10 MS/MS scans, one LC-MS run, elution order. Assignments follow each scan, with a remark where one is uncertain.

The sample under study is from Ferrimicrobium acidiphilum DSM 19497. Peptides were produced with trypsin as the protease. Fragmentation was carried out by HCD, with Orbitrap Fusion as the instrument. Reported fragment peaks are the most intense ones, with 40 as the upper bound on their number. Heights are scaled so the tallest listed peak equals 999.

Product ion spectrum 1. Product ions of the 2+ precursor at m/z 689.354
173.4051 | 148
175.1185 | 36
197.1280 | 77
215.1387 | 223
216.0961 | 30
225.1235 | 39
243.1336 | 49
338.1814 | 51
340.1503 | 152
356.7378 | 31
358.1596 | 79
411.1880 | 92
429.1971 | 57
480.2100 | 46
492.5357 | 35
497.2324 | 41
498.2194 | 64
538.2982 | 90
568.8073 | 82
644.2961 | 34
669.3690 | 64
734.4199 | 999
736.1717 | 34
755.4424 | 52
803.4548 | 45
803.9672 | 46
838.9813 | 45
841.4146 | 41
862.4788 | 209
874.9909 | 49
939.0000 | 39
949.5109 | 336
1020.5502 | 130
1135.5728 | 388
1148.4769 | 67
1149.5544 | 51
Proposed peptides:
#1 EIDASQPVSIYR (prob. 99%)
Elemental formula: C60H96N16O21
Theoretical neutral mass: 1376.6936 Da
Explained intensity: 76%
Bonds covered: 8 of 11
Species: Ferrimicrobium acidiphilum
Marked peaks:
173.4051 | 148 ?
175.1185 | 36 y(1)+
197.1280 | 77 internal PV
215.1387 | 223 a(2)+
216.0961 | 30 internal SQ
225.1235 | 39 b(2)-H2O+
243.1336 | 49 b(2)+
338.1814 | 51 y(2)+
340.1503 | 152 b(3)-H2O+
356.7378 | 31 ?
358.1596 | 79 b(3)+
411.1880 | 92 b(4)-H2O+
429.1971 | 57 b(4)+
480.2100 | 46 ?
492.5357 | 35 ?
497.2324 | 41 ?
498.2194 | 64 b(5)-H2O+
538.2982 | 90 y(4)+
568.8073 | 82 ?
644.2961 | 34 ?
669.3690 | 64 ?
734.4199 | 999 y(6)+
736.1717 | 34 ?
755.4424 | 52 ?
803.4548 | 45 ?
803.9672 | 46 ?
838.9813 | 45 ?
841.4146 | 41 ?
862.4788 | 209 y(7)+
874.9909 | 49 ?
939.0000 | 39 ?
949.5109 | 336 y(8)+
1020.5502 | 130 y(9)+
1135.5728 | 388 y(10)+
1148.4769 | 67 ?
1149.5544 | 51 ?

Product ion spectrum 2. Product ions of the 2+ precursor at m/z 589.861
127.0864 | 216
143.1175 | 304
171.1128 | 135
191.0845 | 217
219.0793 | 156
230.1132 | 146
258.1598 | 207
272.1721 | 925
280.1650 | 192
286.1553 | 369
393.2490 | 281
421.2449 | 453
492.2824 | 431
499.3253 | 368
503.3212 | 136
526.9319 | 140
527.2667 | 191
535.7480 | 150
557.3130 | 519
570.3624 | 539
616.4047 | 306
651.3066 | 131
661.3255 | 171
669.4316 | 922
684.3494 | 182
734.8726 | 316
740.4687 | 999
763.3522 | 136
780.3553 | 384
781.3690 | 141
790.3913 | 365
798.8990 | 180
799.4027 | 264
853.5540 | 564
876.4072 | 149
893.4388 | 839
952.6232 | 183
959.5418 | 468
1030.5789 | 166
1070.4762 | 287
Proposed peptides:
#1 EPVLAVAPALAK (prob. 99%)
Elemental formula: C55H95N13O15
Theoretical neutral mass: 1177.7071 Da
Explained intensity: 34%
Bonds covered: 6 of 11
Species: Ferrimicrobium acidiphilum
Marked peaks:
127.0864 | 216 ?
143.1175 | 304 ?
171.1128 | 135 ?
191.0845 | 217 ?
219.0793 | 156 ?
230.1132 | 146 ?
258.1598 | 207 ?
272.1721 | 925 ?
280.1650 | 192 ?
286.1553 | 369 ?
393.2490 | 281 ?
421.2449 | 453 b(4)-H2O+
492.2824 | 431 b(5)-H2O+
499.3253 | 368 y(5)+
503.3212 | 136 ?
526.9319 | 140 ?
527.2667 | 191 ?
535.7480 | 150 ?
557.3130 | 519 ?
570.3624 | 539 y(6)+
616.4047 | 306 ?
651.3066 | 131 ?
661.3255 | 171 ?
669.4316 | 922 y(7)+
684.3494 | 182 ?
734.8726 | 316 ?
740.4687 | 999 y(8)+
763.3522 | 136 ?
780.3553 | 384 ?
781.3690 | 141 ?
790.3913 | 365 ?
798.8990 | 180 ?
799.4027 | 264 ?
853.5540 | 564 y(9)+
876.4072 | 149 ?
893.4388 | 839 ?
952.6232 | 183 y(10)+
959.5418 | 468 ?
1030.5789 | 166 ?
1070.4762 | 287 ?
Apparently also in the isolation window: M[+15.9949]ADDILLSGVK (2+, m/z 589.31): b(2)+ 219.08, y(5)+ 503.32, y(6)+ 616.40, y(9)+ 959.54, y(10)+ 1030.58

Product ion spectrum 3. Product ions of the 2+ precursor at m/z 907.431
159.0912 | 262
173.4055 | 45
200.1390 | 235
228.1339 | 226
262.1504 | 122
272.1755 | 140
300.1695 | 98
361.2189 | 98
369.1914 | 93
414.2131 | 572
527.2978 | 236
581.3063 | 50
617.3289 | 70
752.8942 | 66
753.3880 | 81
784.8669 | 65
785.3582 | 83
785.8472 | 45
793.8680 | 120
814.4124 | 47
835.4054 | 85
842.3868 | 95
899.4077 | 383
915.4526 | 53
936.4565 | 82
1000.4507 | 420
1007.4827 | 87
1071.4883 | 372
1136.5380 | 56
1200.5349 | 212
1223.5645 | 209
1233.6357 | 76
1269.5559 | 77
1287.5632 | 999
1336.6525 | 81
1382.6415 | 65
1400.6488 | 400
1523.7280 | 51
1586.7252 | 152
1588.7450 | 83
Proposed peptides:
#1 NIWISEATGNM[+15.9949]GYVSR (prob. 99%)
Elemental formula: C78H120N22O26S
Theoretical neutral mass: 1812.8465 Da
Explained intensity: 90%
Bonds covered: 11 of 15
Species: Ferrimicrobium acidiphilum
Marked peaks:
159.0912 | 262 W immonium
173.4055 | 45 ?
200.1390 | 235 a(2)+
228.1339 | 226 b(2)+
262.1504 | 122 y(2)+
272.1755 | 140 internal IW-CO
300.1695 | 98 internal IW
361.2189 | 98 y(3)+
369.1914 | 93 ?
414.2131 | 572 b(3)+
527.2978 | 236 b(4)+
581.3063 | 50 y(5)+
617.3289 | 70 ?
752.8942 | 66 ?
753.3880 | 81 ?
784.8669 | 65 y(14)-H2O++
785.3582 | 83 y(14)-NH3++
785.8472 | 45 ?
793.8680 | 120 y(14)++
814.4124 | 47 b(7)+
835.4054 | 85 y(8)-CH4SO+
842.3868 | 95 y(7)+
899.4077 | 383 y(8)+
915.4526 | 53 b(8)+
936.4565 | 82 y(9)-CH4SO+
1000.4507 | 420 y(9)+
1007.4827 | 87 ?
1071.4883 | 372 y(10)+
1136.5380 | 56 y(11)-CH4SO+
1200.5349 | 212 y(11)+
1223.5645 | 209 y(12)-CH4SO+
1233.6357 | 76 ?
1269.5559 | 77 y(12)-H2O+
1287.5632 | 999 y(12)+
1336.6525 | 81 y(13)-CH4SO+
1382.6415 | 65 y(13)-H2O+
1400.6488 | 400 y(13)+
1523.7280 | 51 ?
1586.7252 | 152 y(14)+
1588.7450 | 83 ?

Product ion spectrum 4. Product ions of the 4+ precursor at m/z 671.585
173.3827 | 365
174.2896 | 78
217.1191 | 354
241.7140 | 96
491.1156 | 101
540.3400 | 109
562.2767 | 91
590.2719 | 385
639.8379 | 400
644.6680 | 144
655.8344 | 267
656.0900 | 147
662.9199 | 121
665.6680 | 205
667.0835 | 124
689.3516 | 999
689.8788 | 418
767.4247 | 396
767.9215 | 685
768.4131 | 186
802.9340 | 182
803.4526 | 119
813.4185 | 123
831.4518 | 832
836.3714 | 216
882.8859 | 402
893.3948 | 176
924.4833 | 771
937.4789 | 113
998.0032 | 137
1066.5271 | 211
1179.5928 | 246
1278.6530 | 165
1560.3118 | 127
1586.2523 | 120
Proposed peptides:
#1 NRDGFVM[+15.9949]GEGAGVVVLEDYDKAVAR (prob. 90%)
Elemental formula: C115H183N33O39S
Theoretical neutral mass: 2682.3072 Da
Explained intensity: 56%
Bonds covered: 11 of 24
Species: Ferrimicrobium acidiphilum
Marked peaks:
173.3827 | 365 ?
174.2896 | 78 ?
217.1191 | 354 ?
241.7140 | 96 ?
491.1156 | 101 ?
540.3400 | 109 ?
562.2767 | 91 a(5)+
590.2719 | 385 b(5)+
639.8379 | 400 y(11)++
644.6680 | 144 ?
655.8344 | 267 ?
656.0900 | 147 ?
662.9199 | 121 ?
665.6680 | 205 y(19)+++
667.0835 | 124 prec-H2O++++
689.3516 | 999 ?
689.8788 | 418 ?
767.4247 | 396 y(14)++
767.9215 | 685 y(14)++ isotope
768.4131 | 186 ?
802.9340 | 182 y(15)++
803.4526 | 119 ?
813.4185 | 123 ?
831.4518 | 832 y(16)++
836.3714 | 216 b(7)+
882.8859 | 402 ?
893.3948 | 176 b(8)+
924.4833 | 771 y(18)++
937.4789 | 113 y(8)+
998.0032 | 137 y(19)++
1066.5271 | 211 y(9)+
1179.5928 | 246 y(10)+
1278.6530 | 165 y(11)+
1560.3118 | 127 ?
1586.2523 | 120 ?

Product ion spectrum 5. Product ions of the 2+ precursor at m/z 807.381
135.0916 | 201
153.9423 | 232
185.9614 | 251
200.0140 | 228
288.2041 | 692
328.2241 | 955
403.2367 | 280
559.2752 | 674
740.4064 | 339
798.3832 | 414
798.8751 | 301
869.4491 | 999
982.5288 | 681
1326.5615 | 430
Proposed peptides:
#1 SNEDWIESHLDLR (prob. 90%)
Elemental formula: C69H104N20O25
Theoretical neutral mass: 1612.7481 Da
Explained intensity: 58%
Bonds covered: 4 of 12
Species: Ferrimicrobium acidiphilum
Marked peaks:
135.0916 | 201 ?
153.9423 | 232 ?
185.9614 | 251 ?
200.0140 | 228 ?
288.2041 | 692 y(2)+
328.2241 | 955 ?
403.2367 | 280 ?
559.2752 | 674 ?
740.4064 | 339 y(6)+
798.3832 | 414 prec-H2O++
798.8751 | 301 prec-NH3++
869.4491 | 999 y(7)+
982.5288 | 681 y(8)+
1326.5615 | 430 b(11)+

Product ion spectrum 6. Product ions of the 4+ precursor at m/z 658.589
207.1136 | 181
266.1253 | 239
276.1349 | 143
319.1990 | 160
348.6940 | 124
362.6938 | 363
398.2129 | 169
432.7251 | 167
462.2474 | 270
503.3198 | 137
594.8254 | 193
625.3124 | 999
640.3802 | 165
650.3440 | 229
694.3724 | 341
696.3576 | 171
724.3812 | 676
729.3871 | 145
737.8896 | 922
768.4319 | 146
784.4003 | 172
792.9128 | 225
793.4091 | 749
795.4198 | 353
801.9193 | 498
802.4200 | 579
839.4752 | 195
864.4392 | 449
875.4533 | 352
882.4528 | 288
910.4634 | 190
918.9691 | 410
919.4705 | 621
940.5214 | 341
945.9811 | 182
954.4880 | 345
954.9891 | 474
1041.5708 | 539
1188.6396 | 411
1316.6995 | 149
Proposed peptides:
#1 GHAPVYVASFQSAQFTTAQHALTAK (prob. 99%)
Elemental formula: C119H179N33O35
Theoretical neutral mass: 2630.3241 Da
Explained intensity: 94%
Bonds covered: 18 of 24
Species: Ferrimicrobium acidiphilum
Marked peaks:
207.1136 | 181 ?
266.1253 | 239 b(3)+
276.1349 | 143 internal FQ
319.1990 | 160 y(3)+
348.6940 | 124 ?
362.6938 | 363 b(7)++
398.2129 | 169 b(8)++
432.7251 | 167 b(9)-H2O++
462.2474 | 270 b(5)+
503.3198 | 137 y(5)+
594.8254 | 193 y(11)++
625.3124 | 999 b(6)+
640.3802 | 165 y(6)+
650.3440 | 229 y(12)-NH3++
694.3724 | 341 y(13)++
696.3576 | 171 ?
724.3812 | 676 b(7)+
729.3871 | 145 ?
737.8896 | 922 y(14)++
768.4319 | 146 y(7)+
784.4003 | 172 ?
792.9128 | 225 y(15)-H2O++
793.4091 | 749 y(15)-NH3++
795.4198 | 353 b(8)+
801.9193 | 498 y(15)++
802.4200 | 579 y(15)++ isotope
839.4752 | 195 y(8)+
864.4392 | 449 b(9)-H2O+
875.4533 | 352 y(16)++
882.4528 | 288 b(9)+
910.4634 | 190 y(17)-NH3++
918.9691 | 410 y(17)++
919.4705 | 621 y(17)++ isotope
940.5214 | 341 y(9)+
945.9811 | 182 y(18)-NH3++
954.4880 | 345 y(18)++
954.9891 | 474 y(18)++ isotope
1041.5708 | 539 y(10)+
1188.6396 | 411 y(11)+
1316.6995 | 149 y(12)+

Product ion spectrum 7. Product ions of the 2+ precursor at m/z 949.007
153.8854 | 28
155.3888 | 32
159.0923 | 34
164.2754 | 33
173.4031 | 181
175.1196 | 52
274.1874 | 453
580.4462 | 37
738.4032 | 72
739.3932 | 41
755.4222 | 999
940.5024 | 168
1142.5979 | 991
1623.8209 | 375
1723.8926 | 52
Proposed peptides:
#1 RAWLLDPQAAWISDVR (prob. 60%)
Marked peaks:
153.8854 | 28 ?
155.3888 | 32 ?
159.0923 | 34 W immonium
164.2754 | 33 ?
173.4031 | 181 ?
175.1196 | 52 y(1)+
274.1874 | 453 y(2)+
580.4462 | 37 ?
738.4032 | 72 ?
739.3932 | 41 ?
755.4222 | 999 b(6)+
940.5024 | 168 prec-NH3++
1142.5979 | 991 y(10)+
1623.8209 | 375 b(14)+
1723.8926 | 52 y(15)-NH3+

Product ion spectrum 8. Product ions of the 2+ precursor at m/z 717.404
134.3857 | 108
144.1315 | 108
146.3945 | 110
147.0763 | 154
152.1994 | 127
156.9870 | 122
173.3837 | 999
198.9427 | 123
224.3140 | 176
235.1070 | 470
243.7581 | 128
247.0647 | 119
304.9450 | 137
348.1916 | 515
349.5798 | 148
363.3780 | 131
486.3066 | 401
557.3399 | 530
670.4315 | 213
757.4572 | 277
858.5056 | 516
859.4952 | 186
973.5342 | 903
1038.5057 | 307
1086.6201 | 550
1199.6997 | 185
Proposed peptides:
#1 SFLLDTSIAPLTR (prob. 99%)
Elemental formula: C65H108N16O20
Theoretical neutral mass: 1432.7926 Da
Explained intensity: 59%
Bonds covered: 8 of 12
Species: Ferrimicrobium acidiphilum
Marked peaks:
134.3857 | 108 ?
144.1315 | 108 ?
146.3945 | 110 ?
147.0763 | 154 ?
152.1994 | 127 ?
156.9870 | 122 ?
173.3837 | 999 ?
198.9427 | 123 ?
224.3140 | 176 ?
235.1070 | 470 b(2)+
243.7581 | 128 ?
247.0647 | 119 ?
304.9450 | 137 ?
348.1916 | 515 b(3)+
349.5798 | 148 ?
363.3780 | 131 ?
486.3066 | 401 y(4)+
557.3399 | 530 y(5)+
670.4315 | 213 y(6)+
757.4572 | 277 y(7)+
858.5056 | 516 y(8)+
859.4952 | 186 ?
973.5342 | 903 y(9)+
1038.5057 | 307 ?
1086.6201 | 550 y(10)+
1199.6997 | 185 y(11)+

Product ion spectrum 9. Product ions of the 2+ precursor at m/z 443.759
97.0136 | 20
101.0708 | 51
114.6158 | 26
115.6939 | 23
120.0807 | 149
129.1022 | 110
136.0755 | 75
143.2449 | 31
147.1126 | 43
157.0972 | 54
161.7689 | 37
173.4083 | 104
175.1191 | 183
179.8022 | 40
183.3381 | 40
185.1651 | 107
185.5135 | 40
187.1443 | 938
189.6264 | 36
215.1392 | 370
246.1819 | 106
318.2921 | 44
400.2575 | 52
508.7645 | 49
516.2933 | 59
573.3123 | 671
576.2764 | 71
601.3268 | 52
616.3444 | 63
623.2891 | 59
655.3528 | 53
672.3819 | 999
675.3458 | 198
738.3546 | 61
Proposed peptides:
#1 TIVGAAAQR (prob. 98%)
Elemental formula: C37H67N13O12
Theoretical neutral mass: 885.5032 Da
Explained intensity: 70%
Bonds covered: 4 of 8
Species: Ferrimicrobium acidiphilum
Marked peaks:
97.0136 | 20 ?
101.0708 | 51 Q immonium
114.6158 | 26 ?
115.6939 | 23 ?
120.0807 | 149 ?
129.1022 | 110 internal VG-CO
136.0755 | 75 ?
143.2449 | 31 ?
147.1126 | 43 ?
157.0972 | 54 internal VG
161.7689 | 37 ?
173.4083 | 104 ?
175.1191 | 183 y(1)+
179.8022 | 40 ?
183.3381 | 40 ?
185.1651 | 107 ?
185.5135 | 40 ?
187.1443 | 938 a(2)+
189.6264 | 36 ?
215.1392 | 370 b(2)+
246.1819 | 106 ?
318.2921 | 44 ?
400.2575 | 52 ?
508.7645 | 49 ?
516.2933 | 59 y(5)+
573.3123 | 671 y(6)+
576.2764 | 71 ?
601.3268 | 52 ?
616.3444 | 63 ?
623.2891 | 59 ?
655.3528 | 53 y(7)-NH3+
672.3819 | 999 y(7)+
675.3458 | 198 ?
738.3546 | 61 ?

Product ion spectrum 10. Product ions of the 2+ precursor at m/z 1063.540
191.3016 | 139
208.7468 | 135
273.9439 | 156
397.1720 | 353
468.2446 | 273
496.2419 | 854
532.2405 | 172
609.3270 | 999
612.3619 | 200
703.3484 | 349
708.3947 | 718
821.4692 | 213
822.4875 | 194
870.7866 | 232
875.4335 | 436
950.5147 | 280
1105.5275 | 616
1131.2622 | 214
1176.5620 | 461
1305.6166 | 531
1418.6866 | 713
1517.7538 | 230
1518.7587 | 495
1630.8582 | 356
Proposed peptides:
#1 [-17.0265]-QGLDVIVIEATEATAQAGSNR (prob. 90%)
Elemental formula: C89H148N26O34
Theoretical neutral mass: 2125.0651 Da
Explained intensity: 79%
Bonds covered: 9 of 20
Species: Ferrimicrobium acidiphilum
Marked peaks:
191.3016 | 139 ?
208.7468 | 135 ?
273.9439 | 156 ?
397.1720 | 353 b(4)+
468.2446 | 273 a(5)+
496.2419 | 854 b(5)+
532.2405 | 172 ?
609.3270 | 999 b(6)+
612.3619 | 200 ?
703.3484 | 349 y(7)+
708.3947 | 718 b(7)+
821.4692 | 213 b(8)+
822.4875 | 194 ?
870.7866 | 232 ?
875.4335 | 436 y(9)+
950.5147 | 280 b(9)+
1105.5275 | 616 y(11)+
1131.2622 | 214 ?
1176.5620 | 461 y(12)+
1305.6166 | 531 y(13)+
1418.6866 | 713 y(14)+
1517.7538 | 230 y(15)+
1518.7587 | 495 ?
1630.8582 | 356 y(16)+